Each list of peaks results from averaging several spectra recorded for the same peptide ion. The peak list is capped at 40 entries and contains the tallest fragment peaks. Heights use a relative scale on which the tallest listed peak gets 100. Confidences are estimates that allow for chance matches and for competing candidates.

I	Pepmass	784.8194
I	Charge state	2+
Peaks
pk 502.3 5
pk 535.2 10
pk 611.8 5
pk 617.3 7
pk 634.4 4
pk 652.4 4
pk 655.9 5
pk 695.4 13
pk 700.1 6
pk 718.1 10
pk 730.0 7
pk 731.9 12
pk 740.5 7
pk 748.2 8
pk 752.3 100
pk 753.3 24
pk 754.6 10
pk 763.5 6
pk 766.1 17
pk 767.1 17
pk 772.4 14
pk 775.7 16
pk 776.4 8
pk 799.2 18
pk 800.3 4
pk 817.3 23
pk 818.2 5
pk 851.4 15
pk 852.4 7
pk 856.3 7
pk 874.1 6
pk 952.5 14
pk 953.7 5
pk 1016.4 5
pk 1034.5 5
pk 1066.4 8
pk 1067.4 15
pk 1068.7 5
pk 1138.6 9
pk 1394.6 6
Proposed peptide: GEDEADTVGC[+57.0215]C[+57.0215]SLR
Reliability: 0.99
Chemical formula: C59H97N19O27S2 | Calculated mass: 1567.6243 Da | Intensity explained: 69% | Bonds covered: 9 of 13 | Source protein: DNA topoisomerase 1 (top1, P07799) | Position in protein: 473-486 | Order taken from the database: G1-D3, C11-L13
Fragment matches: {"b5": 502.3, "y4": 535.2, "b6": 617.3, "y11^2": 634.4, "y5": 695.4, "b7-18": 700.1, "b7": 718.1, "y6": 752.3, "y6 13C": 753.3, "precursor-18^2": 775.7, "b8-18": 799.2, "b8-18 13C": 800.3, "b8": 817.3, "b8 13C": 818.2, "y7": 851.4, "y7 13C": 852.4, "b9-18": 856.3, "y8": 952.5, "b10-18": 1016.4, "b10": 1034.5, "y9": 1067.4, "y10": 1138.6, "b13": 1394.6}

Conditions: The sample under study is from Schizosaccharomyces pombe. The spectra were recorded with CID fragmentation. Fragments were measured at unit resolution, so match them within 0.5 m/z.